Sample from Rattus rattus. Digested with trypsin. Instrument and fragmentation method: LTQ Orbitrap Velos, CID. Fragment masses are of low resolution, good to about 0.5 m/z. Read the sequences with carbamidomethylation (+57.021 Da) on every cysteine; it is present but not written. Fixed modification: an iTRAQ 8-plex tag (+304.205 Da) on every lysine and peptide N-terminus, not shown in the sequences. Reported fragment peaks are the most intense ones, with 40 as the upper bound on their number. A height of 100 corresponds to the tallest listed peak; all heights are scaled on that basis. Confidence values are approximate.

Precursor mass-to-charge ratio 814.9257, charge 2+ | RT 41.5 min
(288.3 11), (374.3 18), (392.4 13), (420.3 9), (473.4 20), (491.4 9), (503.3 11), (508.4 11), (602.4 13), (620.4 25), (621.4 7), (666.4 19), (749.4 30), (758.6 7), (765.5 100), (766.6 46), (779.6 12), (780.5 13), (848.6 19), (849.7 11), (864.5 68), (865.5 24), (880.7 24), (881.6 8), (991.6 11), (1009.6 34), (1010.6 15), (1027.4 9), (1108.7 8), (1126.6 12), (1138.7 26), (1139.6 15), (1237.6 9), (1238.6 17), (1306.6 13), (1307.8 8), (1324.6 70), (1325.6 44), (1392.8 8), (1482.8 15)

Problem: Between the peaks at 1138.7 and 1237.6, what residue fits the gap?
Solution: Delta = 98.9; match: valine (V) (residue mass 99.1).

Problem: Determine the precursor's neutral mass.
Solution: 1627.837 Da, the result of (m/z minus 1.00728) times 2.

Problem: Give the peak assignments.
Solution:
288.3,y2 +IR
503.3,y4 +TN
765.5,y6 +YV
880.7,y7 +D
1009.6,y8 +E
1138.7,y9 +E
1237.6,y10 +V
392.4,b1 +S
491.4,b2 +V
620.4,b3 +E
749.4,b4 +E
864.5,b5 +D
1027.4,b6 +Y
1126.6,b7 +V
374.3,y6-18^2+
991.6,y8-18
473.4,b2-18
1108.7,b7-18
602.4,y5 or b3-18
621.4,b3 isotope
766.6,y6 isotope
865.5,b5 isotope
881.6,y7 isotope
1010.6,y8 isotope
1139.6,y9 isotope

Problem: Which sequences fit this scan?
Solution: SVEEDYVTNIR
ID confidence: high
Close rivals: -

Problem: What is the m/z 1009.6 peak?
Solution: The signal at m/z 1009.6 corresponds to y8, namely the last 8 residues (EDYVTNIR), charge 1+.